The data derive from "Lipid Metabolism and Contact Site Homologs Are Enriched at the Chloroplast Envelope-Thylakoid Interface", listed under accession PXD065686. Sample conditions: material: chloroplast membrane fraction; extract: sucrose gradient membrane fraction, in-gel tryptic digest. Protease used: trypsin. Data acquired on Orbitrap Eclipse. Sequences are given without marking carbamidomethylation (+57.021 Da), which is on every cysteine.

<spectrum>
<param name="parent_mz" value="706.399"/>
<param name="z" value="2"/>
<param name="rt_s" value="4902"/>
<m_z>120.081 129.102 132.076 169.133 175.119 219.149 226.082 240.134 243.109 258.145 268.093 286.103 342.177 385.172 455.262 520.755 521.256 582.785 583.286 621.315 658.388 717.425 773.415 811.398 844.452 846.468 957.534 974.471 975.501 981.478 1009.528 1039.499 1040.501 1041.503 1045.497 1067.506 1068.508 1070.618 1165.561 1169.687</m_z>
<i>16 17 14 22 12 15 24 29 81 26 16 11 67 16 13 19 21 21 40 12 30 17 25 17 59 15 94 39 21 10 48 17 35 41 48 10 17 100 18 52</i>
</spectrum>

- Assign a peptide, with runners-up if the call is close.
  {"NQVIIADLIQER": 0.99}

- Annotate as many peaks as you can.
    175.119 y1
  226.082 b2-17
  243.109 b2
  342.177 b3
  455.262 b4
  658.388 y5
  773.415 y6
  844.452 y7
  957.534 y8
  1070.618 y9
  1169.687 y10

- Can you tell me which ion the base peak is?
  The peak at m/z 1070.618 belongs to y9, i.e. the last 9 residues (IIADLIQER), charge 1+.